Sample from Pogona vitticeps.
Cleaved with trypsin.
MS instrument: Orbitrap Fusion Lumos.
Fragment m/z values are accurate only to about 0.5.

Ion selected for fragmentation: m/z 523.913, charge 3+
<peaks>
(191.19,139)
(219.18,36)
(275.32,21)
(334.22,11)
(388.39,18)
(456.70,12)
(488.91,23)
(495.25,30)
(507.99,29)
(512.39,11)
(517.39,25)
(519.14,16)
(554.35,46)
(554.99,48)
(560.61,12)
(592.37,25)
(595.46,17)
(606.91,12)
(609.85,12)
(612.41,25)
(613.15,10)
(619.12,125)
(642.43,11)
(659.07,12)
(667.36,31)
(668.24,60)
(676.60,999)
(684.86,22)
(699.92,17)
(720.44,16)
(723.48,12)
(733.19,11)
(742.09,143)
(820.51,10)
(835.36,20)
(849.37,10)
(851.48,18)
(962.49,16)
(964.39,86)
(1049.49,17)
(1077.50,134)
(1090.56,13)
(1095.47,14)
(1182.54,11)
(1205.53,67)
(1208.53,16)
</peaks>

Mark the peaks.
275.32 is y_2 +KK, 517.39 is y_4 +EL, 488.91 is y_8²⁺, 554.35 is y_9²⁺ +M, 619.12 is y_10²⁺ +E, 676.60 is y_11²⁺ +D, 742.09 is y_12²⁺ +M, 495.25 is y_12³⁺, 219.18 is b_2 +SM, 1182.54 is b_10, 667.36 is y_11-H2O²⁺, 191.19 is a_2

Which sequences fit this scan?
SMDEMRSSEELKK
ID confidence: 0.99

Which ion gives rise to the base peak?
The ion y_11²⁺ gives the peak at m/z 676.60; it corresponds to the last 11 residues (DEMRSSEELKK), charge 2+.

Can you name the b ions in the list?
b2 and b10.